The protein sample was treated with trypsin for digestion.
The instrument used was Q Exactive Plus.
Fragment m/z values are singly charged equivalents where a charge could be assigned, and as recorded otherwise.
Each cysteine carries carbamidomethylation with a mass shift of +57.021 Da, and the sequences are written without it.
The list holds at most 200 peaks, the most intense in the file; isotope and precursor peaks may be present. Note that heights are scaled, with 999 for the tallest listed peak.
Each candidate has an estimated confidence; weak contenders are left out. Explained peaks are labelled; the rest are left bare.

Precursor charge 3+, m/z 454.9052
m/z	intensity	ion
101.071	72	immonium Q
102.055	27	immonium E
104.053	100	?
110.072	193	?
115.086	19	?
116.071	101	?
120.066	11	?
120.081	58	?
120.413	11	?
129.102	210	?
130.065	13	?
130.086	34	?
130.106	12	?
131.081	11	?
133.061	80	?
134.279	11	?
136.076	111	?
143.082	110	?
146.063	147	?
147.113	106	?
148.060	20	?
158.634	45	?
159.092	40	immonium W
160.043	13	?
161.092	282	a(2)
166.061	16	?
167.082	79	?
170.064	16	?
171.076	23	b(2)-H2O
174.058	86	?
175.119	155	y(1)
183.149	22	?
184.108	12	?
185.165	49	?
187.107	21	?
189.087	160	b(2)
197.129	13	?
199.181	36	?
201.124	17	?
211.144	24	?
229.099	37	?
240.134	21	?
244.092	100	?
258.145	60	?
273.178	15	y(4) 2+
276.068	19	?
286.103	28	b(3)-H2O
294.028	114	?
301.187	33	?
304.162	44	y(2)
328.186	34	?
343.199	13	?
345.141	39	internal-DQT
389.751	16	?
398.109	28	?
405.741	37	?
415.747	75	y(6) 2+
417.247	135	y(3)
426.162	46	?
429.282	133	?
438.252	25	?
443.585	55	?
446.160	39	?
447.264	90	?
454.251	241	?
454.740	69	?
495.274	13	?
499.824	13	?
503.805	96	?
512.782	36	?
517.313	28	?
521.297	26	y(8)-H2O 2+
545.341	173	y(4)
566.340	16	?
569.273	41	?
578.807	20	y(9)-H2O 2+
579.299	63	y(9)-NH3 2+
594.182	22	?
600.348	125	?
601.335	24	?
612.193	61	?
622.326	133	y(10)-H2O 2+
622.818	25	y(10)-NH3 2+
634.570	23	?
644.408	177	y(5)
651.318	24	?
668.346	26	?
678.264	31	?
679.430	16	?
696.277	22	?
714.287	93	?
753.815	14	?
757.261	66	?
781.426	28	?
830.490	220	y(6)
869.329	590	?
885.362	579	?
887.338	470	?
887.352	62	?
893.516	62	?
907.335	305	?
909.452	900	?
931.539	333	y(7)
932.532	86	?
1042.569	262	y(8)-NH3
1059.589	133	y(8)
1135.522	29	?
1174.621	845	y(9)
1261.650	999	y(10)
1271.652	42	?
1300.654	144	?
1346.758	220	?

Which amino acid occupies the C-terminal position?
Arginine, i.e. R.

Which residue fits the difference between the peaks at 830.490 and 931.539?
The interval measures 101.049 and matches threonine (T), residue mass 101.048.

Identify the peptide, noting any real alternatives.
  TSDQTWVKLER, probability 99%

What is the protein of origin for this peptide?
Cytoplasmic dynein 1 heavy chain 1 (DYNC1H1, Q14204), residues 2695 to 2705.

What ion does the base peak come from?
m/z 1261.650 corresponds to y(10), i.e. the last 10 residues (SDQTWVKLER), charge 1+.